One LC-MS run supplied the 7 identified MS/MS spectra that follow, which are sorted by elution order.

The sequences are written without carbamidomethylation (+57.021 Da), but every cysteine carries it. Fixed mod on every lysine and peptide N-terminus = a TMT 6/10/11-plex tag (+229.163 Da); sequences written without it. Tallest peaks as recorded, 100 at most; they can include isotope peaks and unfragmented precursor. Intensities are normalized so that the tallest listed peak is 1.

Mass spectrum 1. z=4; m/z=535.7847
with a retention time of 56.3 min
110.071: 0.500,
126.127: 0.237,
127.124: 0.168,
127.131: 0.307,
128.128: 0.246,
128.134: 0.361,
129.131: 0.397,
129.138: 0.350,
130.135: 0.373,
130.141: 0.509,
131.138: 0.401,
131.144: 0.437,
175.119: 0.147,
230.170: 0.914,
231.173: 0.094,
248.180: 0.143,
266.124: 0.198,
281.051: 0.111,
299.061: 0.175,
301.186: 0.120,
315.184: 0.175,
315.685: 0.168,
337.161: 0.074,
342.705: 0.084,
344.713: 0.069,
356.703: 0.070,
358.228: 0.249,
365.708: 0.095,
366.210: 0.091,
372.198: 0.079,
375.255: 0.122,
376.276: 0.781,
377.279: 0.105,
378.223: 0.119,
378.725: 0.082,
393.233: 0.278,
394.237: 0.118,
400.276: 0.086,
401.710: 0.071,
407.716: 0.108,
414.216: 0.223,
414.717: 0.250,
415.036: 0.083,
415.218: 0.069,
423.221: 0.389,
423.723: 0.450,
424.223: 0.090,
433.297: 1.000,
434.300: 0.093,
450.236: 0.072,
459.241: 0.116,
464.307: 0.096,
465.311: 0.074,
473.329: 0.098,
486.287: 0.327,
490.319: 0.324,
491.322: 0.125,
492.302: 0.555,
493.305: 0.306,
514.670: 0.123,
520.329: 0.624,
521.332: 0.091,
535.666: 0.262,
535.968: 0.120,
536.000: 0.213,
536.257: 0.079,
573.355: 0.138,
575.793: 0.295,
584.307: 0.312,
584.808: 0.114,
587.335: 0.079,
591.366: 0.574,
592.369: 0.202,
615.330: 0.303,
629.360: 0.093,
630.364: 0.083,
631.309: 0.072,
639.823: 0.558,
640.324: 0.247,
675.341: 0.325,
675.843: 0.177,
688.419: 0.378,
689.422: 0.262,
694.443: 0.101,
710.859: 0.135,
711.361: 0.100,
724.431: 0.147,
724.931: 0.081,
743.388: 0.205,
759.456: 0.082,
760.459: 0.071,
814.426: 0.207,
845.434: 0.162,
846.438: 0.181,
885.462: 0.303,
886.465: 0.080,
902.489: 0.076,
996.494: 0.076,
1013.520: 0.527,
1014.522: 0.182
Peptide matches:
* QQEQAAQHQAAEASGK, probability 99%
Measured neutral mass: 2139.110 Da
Annotation: 110.071 (H immonium), 126.127 (tag reporter), 127.124 (tag reporter), 127.131 (tag reporter), 128.128 (tag reporter), 128.134 (tag reporter), 129.131 (tag reporter), 129.138 (tag reporter), 130.135 (tag reporter), 130.141 (tag reporter), 131.138 (tag reporter), 131.144 (tag reporter), 230.170 (intact tag), 231.173 (intact tag iso1), 266.124 (int(QH)), 337.161 (int(AQH)), 358.228 (b1), 376.276 (y1), 377.279 (y1 iso1), 433.297 (y2), 434.300 (y2 iso1), 486.287 (b2), 520.329 (y3), 521.332 (y3 iso1), 573.355 (y4-H2O), 575.793 (b8++), 587.335 (a3), 591.366 (y4), 592.369 (y4 iso1), 615.330 (b3), 631.309 (b9-NH3++), 639.823 (b9++), 640.324 (b9++ iso1), 675.341 (b10++), 675.843 (b10++ iso1), 710.859 (b11++), 711.361 (b11++ iso1), 743.388 (b4), 814.426 (b5), 885.462 (b6), 886.465 (b6 iso1), 996.494 (b7-NH3), 1013.520 (b7), 1014.522 (b7 iso1)
Probable second peptide in the scan: YVHTDAPTNK/3 at m/z 535.30, with 490.319 (y2), 492.302 (b2), 629.360 (b3), 688.419 (y4), 759.456 (y5), 845.434 (b5)

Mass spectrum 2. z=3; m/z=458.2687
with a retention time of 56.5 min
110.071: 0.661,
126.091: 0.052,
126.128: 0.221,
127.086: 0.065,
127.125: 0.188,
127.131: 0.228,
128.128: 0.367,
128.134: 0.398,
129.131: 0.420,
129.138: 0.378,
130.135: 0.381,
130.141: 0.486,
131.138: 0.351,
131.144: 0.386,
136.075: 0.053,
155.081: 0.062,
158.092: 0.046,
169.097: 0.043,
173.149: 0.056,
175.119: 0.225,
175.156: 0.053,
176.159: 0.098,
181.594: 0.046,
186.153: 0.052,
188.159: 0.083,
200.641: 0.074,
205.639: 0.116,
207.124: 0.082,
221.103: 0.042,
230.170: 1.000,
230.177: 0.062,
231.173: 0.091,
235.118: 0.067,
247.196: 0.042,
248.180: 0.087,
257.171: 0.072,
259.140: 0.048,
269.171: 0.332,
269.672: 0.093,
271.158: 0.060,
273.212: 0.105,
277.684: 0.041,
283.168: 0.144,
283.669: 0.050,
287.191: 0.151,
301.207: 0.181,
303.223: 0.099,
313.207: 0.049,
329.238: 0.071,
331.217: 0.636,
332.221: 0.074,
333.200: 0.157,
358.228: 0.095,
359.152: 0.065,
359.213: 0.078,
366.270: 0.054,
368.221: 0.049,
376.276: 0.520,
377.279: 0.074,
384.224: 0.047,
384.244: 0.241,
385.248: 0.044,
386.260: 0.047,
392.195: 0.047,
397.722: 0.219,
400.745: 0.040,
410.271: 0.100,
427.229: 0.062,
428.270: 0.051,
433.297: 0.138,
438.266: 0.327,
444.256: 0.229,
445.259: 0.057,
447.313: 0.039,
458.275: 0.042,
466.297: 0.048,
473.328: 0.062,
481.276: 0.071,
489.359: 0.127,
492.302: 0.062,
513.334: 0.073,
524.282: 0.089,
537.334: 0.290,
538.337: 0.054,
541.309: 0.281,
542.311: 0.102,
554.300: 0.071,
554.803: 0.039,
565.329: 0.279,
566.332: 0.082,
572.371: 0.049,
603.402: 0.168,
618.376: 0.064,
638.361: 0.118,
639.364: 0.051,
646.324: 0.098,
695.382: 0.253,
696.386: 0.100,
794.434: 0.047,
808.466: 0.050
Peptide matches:
* TPHLGPPPATR, probability 99%
Source protein: Mitogen-activated protein kinase kinase kinase kinase (MAP4K1, A0A0B8RTH4)
Protein's organism: Sus scrofa
Measured neutral mass: 1371.784 Da
Annotation: 110.071 (H immonium), 126.128 (tag reporter), 127.125 (tag reporter), 127.131 (tag reporter), 128.128 (tag reporter), 128.134 (tag reporter), 129.131 (tag reporter), 129.138 (tag reporter), 130.135 (tag reporter), 130.141 (tag reporter), 131.138 (tag reporter), 131.144 (tag reporter), 158.092 (y1-NH3), 175.119 (y1), 230.170 (intact tag), 231.173 (intact tag iso1), 259.140 (y2-NH3), 271.158 (y5++), 283.168 (b3++), 283.669 (b3++ iso1), 303.223 (a1), 331.217 (b1), 332.221 (b1 iso1), 359.213 (b5-H2O++), 368.221 (b5++), 427.229 (y4-NH3), 428.270 (b2), 444.256 (y4), 445.259 (y4 iso1), 524.282 (y5-NH3), 537.334 (a3), 538.337 (a3 iso1), 541.309 (y5), 542.311 (y5 iso1), 565.329 (b3), 566.332 (b3 iso1), 638.361 (y6), 639.364 (y6 iso1), 695.382 (y7), 696.386 (y7 iso1), 808.466 (y8)

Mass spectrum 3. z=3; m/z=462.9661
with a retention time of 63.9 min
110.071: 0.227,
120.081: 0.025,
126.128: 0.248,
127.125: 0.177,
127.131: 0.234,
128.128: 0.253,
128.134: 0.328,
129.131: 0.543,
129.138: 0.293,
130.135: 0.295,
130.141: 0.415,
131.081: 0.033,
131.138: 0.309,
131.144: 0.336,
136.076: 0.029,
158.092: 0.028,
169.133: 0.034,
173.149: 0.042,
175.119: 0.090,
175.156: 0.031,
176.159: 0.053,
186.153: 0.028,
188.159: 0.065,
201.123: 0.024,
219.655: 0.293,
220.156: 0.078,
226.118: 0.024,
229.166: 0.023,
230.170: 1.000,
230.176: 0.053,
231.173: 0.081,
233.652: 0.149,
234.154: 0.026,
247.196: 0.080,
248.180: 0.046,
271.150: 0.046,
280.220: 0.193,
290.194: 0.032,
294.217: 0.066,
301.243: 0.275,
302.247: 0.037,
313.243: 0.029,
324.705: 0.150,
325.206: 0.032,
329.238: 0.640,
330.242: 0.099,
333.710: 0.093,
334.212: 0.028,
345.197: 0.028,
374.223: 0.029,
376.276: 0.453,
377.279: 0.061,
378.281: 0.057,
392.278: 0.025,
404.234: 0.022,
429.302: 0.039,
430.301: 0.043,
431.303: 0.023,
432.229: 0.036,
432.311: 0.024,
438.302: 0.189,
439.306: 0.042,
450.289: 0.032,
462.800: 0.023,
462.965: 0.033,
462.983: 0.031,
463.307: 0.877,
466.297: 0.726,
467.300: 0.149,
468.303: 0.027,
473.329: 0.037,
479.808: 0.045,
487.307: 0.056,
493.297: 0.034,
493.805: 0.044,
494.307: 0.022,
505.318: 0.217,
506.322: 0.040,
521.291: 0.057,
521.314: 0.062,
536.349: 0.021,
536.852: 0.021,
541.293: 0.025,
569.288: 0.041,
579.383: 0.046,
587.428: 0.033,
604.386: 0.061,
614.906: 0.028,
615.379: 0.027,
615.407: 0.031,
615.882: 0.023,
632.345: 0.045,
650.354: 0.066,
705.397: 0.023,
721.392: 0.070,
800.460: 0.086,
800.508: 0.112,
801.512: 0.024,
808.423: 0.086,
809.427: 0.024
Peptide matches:
* KPQSSLLR, probability 85%
* another sequence or form, probability 15%
Measured neutral mass: 1385.876 Da
Annotation: 126.128 (tag reporter), 127.125 (tag reporter), 127.131 (tag reporter), 128.128 (tag reporter), 128.134 (tag reporter), 129.131 (tag reporter), 129.138 (tag reporter), 130.135 (tag reporter), 130.141 (tag reporter), 131.138 (tag reporter), 131.144 (tag reporter), 158.092 (y1-NH3), 175.119 (y1), 230.170 (intact tag), 231.173 (intact tag iso1), 294.217 (b1++), 450.289 (b4++), 462.965 (p+++), 493.805 (b5++), 494.307 (b5++ iso1), 587.428 (b1), 800.460 (y7)

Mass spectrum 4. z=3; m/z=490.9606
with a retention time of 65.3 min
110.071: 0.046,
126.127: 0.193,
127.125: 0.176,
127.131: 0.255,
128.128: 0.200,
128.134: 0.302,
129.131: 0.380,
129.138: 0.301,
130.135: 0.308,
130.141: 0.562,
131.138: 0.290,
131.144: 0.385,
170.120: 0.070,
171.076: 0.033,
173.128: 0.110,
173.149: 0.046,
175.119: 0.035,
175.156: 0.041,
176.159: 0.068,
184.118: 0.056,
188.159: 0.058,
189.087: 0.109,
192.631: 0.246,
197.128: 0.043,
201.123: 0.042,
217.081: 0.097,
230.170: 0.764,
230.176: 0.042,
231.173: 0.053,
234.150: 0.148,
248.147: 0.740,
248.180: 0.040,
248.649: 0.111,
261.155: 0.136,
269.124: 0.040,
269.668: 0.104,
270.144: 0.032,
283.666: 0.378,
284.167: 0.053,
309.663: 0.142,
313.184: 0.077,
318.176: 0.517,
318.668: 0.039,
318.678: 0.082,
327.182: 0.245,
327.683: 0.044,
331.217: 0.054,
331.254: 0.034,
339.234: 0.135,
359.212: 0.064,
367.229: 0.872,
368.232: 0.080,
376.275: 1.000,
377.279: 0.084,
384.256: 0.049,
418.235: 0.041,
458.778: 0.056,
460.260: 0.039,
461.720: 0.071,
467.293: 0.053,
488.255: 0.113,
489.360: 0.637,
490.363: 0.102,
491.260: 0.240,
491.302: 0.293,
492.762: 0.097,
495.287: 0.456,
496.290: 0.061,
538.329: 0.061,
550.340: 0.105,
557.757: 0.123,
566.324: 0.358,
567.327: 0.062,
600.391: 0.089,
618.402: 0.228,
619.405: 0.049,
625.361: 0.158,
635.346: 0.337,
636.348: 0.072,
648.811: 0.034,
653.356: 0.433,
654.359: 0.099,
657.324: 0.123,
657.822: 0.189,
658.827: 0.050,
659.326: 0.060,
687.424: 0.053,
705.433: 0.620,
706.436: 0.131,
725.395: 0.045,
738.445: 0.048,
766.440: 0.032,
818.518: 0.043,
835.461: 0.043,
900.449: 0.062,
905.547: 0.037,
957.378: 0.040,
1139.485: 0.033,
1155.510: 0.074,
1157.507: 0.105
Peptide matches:
* HQASISELK, probability 99%
Measured neutral mass: 1469.860 Da
Annotation: 110.071 (H immonium), 126.127 (tag reporter), 127.125 (tag reporter), 127.131 (tag reporter), 128.128 (tag reporter), 128.134 (tag reporter), 129.131 (tag reporter), 129.138 (tag reporter), 130.135 (tag reporter), 130.141 (tag reporter), 131.138 (tag reporter), 131.144 (tag reporter), 173.128 (int(SI-CO)), 184.118 (b1++), 189.087 (int(SE-CO)), 201.123 (int(SI)), 217.081 (int(SE)), 230.170 (intact tag), 231.173 (intact tag iso1), 248.147 (b2++), 248.649 (b2++ iso1), 283.666 (b3++), 284.167 (b3++ iso1), 318.176 (b4-H2O++), 318.668 (b4-NH3++), 318.678 (b4-H2O++ iso1), 327.182 (b4++), 327.683 (b4++ iso1), 339.234 (a1), 367.229 (b1), 368.232 (b1 iso1), 376.275 (y1), 377.279 (y1 iso1), 418.235 (b6-H2O++), 467.293 (a2), 489.360 (y2), 490.363 (y2 iso1), 495.287 (b2), 496.290 (b2 iso1), 538.329 (a3), 566.324 (b3), 567.327 (b3 iso1), 600.391 (y3-H2O), 618.402 (y3), 619.405 (y3 iso1), 625.361 (a4), 635.346 (b4-H2O), 636.348 (b4-H2O iso1), 653.356 (b4), 654.359 (b4 iso1), 687.424 (y4-H2O), 705.433 (y4), 706.436 (y4 iso1), 738.445 (a5), 766.440 (b5), 818.518 (y5), 835.461 (b6-H2O), 905.547 (y6)

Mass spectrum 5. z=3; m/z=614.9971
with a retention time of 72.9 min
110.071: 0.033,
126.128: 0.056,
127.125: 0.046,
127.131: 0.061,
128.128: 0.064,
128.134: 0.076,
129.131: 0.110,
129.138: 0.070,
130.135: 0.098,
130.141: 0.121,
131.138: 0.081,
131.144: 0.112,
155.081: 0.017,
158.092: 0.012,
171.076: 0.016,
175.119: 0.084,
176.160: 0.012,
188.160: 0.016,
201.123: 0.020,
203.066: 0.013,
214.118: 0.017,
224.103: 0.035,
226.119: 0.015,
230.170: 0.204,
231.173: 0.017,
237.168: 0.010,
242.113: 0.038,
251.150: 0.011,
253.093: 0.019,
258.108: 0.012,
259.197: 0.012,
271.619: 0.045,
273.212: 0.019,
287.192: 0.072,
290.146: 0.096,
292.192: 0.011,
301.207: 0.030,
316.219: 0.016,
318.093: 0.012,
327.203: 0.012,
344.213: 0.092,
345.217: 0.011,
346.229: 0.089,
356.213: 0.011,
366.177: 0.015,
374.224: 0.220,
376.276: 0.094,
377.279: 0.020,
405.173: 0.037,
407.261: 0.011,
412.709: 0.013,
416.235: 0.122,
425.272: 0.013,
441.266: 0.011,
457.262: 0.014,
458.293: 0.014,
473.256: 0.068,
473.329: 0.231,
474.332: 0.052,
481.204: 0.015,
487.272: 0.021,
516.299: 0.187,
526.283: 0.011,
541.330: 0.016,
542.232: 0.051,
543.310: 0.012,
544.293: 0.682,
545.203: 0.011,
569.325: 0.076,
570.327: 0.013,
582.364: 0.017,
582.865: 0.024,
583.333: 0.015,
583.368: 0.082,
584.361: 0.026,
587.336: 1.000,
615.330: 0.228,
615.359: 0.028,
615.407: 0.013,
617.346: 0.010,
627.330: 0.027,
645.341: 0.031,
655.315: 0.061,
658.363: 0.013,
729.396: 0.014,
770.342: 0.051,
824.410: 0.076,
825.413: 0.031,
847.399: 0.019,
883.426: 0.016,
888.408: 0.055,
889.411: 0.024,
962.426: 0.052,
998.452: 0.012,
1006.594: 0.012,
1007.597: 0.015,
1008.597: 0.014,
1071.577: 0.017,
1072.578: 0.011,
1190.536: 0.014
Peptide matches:
* NPQM[Oxidation]GDPGSLQPK, probability 90%
Measured neutral mass: 1841.969 Da
Annotation: 126.128 (tag reporter), 127.125 (tag reporter), 127.131 (tag reporter), 128.128 (tag reporter), 128.134 (tag reporter), 129.131 (tag reporter), 129.138 (tag reporter), 130.135 (tag reporter), 130.141 (tag reporter), 131.138 (tag reporter), 131.144 (tag reporter), 230.170 (intact tag), 231.173 (intact tag iso1), 237.168 (y2++), 316.219 (a1), 344.213 (b1), 345.217 (b1 iso1), 376.276 (y1), 377.279 (y1 iso1), 441.266 (b2), 473.329 (y2), 474.332 (y2 iso1), 541.330 (a3), 569.325 (b3), 570.327 (b3 iso1), 584.361 (y3-NH3), 824.410 (b6-CH4SO), 825.413 (b6-CH4SO iso1), 888.408 (b6), 889.411 (b6 iso1)
Probable second peptide in the scan: ADGATSDDLDLHDDR/3 at m/z 615.62, with 175.119 (y1), 290.146 (y2), 405.173 (y3), 416.235 (b2), 473.256 (b3), 542.232 (y4), 544.293 (b4), 645.341 (b5), 655.315 (y5), 770.342 (y6), 847.399 (b7), 883.426 (y7), 962.426 (b8), 998.452 (y8), 1190.536 (b10)

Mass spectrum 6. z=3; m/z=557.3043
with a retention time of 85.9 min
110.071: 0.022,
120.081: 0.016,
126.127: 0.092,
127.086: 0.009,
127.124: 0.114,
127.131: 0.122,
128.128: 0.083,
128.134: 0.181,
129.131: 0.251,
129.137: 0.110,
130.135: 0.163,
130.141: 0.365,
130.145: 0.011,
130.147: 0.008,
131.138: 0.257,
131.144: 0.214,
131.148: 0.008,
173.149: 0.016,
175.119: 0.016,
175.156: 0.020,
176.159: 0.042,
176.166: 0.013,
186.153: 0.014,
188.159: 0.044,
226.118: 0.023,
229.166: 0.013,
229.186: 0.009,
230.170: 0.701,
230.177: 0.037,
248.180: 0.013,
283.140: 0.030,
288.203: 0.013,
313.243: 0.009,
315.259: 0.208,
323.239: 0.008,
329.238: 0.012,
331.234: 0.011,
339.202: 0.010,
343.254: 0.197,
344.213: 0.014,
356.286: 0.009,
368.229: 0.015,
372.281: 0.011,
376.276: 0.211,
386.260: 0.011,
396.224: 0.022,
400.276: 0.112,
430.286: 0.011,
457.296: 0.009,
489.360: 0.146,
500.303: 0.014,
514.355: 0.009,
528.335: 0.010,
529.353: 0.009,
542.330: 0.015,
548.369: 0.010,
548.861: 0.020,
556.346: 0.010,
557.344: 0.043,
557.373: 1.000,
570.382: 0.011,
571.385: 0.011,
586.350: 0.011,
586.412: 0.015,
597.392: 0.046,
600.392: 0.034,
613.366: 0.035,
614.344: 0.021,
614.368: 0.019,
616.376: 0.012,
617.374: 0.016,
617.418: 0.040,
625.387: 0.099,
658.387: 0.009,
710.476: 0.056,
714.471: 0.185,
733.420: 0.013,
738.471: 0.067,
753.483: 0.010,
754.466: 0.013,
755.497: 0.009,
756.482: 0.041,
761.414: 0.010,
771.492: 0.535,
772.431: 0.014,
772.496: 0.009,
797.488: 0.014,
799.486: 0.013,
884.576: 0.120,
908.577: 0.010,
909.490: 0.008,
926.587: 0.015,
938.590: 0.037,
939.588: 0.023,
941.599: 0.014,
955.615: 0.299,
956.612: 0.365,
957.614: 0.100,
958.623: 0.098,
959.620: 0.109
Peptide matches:
* VGNNFHNLQEIR, probability 90%
Measured neutral mass: 1668.891 Da
Annotation: 110.071 (H immonium), 120.081 (F immonium), 126.127 (tag reporter), 127.124 (tag reporter), 127.131 (tag reporter), 128.128 (tag reporter), 128.134 (tag reporter), 129.131 (tag reporter), 129.137 (tag reporter), 130.135 (tag reporter), 130.141 (tag reporter), 130.145 (tag reporter), 130.147 (tag reporter), 131.138 (tag reporter), 131.144 (tag reporter), 131.148 (tag reporter), 175.119 (y1), 230.170 (intact tag), 288.203 (y2), 329.238 (b1), 386.260 (b2), 500.303 (b3), 586.350 (a4), 614.344 (b4), 658.387 (y5), 733.420 (a5), 761.414 (b5), 772.431 (y6), 909.490 (y7)

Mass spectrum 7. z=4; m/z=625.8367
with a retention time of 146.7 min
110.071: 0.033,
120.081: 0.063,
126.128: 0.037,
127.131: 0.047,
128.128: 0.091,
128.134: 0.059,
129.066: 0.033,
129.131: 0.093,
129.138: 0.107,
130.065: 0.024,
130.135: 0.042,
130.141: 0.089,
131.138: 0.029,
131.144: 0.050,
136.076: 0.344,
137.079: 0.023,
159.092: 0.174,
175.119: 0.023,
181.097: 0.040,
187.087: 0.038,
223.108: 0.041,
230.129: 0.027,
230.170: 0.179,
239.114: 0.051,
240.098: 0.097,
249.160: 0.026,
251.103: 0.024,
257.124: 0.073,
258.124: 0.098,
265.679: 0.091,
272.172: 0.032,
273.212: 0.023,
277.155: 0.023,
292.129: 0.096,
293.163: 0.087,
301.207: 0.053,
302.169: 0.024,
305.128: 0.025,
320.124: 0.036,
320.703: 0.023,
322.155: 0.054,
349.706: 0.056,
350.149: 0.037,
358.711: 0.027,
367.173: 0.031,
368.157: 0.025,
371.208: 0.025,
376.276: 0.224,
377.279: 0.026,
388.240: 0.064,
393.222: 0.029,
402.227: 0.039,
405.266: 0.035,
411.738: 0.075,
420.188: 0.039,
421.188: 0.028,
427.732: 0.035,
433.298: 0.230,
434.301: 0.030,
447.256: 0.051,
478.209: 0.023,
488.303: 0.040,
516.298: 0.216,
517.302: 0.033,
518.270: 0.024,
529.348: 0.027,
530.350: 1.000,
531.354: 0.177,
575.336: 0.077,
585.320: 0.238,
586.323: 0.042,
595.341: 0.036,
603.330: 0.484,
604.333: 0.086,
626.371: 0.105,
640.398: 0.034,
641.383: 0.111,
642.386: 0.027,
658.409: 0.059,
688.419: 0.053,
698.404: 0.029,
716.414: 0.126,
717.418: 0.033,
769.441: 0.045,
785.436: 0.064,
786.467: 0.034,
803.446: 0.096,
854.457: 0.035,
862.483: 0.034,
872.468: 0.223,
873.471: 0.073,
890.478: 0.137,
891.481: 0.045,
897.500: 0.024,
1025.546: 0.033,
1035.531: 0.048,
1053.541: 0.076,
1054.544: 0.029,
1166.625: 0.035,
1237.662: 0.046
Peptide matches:
* ASQSISSYLAWYQQQPGK, probability 99%
Measured neutral mass: 2499.318 Da
Annotation: 126.128 (tag reporter), 127.131 (tag reporter), 128.128 (tag reporter), 128.134 (tag reporter), 129.131 (tag reporter), 129.138 (tag reporter), 130.135 (tag reporter), 130.141 (tag reporter), 131.138 (tag reporter), 131.144 (tag reporter), 136.076 (Y immonium), 137.079 (Y immonium iso1), 159.092 (W immonium), 223.108 (int(SY-CO)), 230.129 (int(AW-CO)), 230.170 (intact tag), 249.160 (int(YL-CO)), 251.103 (int(SY)), 257.124 (int(QQ)), 258.124 (int(AW)), 265.679 (y3++), 273.212 (a1), 277.155 (int(YL)), 292.129 (int(YQ)), 301.207 (b1), 322.155 (int(WY-CO)), 350.149 (int(WY)), 371.208 (int(LAW)), 376.276 (y1), 377.279 (y1 iso1), 388.240 (b2), 420.188 (int(YQQ)), 421.188 (int(AWY)), 433.298 (y2), 434.301 (y2 iso1), 478.209 (int(WYQ)), 488.303 (a3), 516.298 (b3), 517.302 (b3 iso1), 530.350 (y3), 531.354 (y3 iso1), 575.336 (a4), 585.320 (b4-H2O), 586.323 (b4-H2O iso1), 603.330 (b4), 604.333 (b4 iso1), 640.398 (y4-H2O), 641.383 (y4-NH3), 642.386 (y4-NH3 iso1), 658.409 (y4), 688.419 (a5), 698.404 (b5-H2O), 716.414 (b5), 717.418 (b5 iso1), 769.441 (y5-NH3), 785.436 (b6-H2O), 786.467 (y5), 803.446 (b6), 862.483 (a7), 872.468 (b7-H2O), 873.471 (b7-H2O iso1), 890.478 (b7), 891.481 (b7 iso1), 897.500 (y6-NH3), 1025.546 (a8), 1035.531 (b8-H2O), 1053.541 (b8), 1054.544 (b8 iso1), 1166.625 (b9), 1237.662 (b10)

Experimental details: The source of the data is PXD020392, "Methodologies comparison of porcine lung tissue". This one is from Sus scrofa domesticus. Lung proteins extracted by boiling in SDS/NP-40 lysis buffer, BCA and in-gel quantitation, TMT 11-plex labelling, peptide fractionation, Orbitrap LC-MS with MS2, SPS-MS3 or RTS-MS3 acquisition. Conditions of this sample: material: lung tissue; tmt mix: control and hydrogen sulfide inhalation lung samples; fraction: fraction 4. Digestion: trypsin. MS2 spectra: HCD, acquired on Orbitrap Fusion Lumos.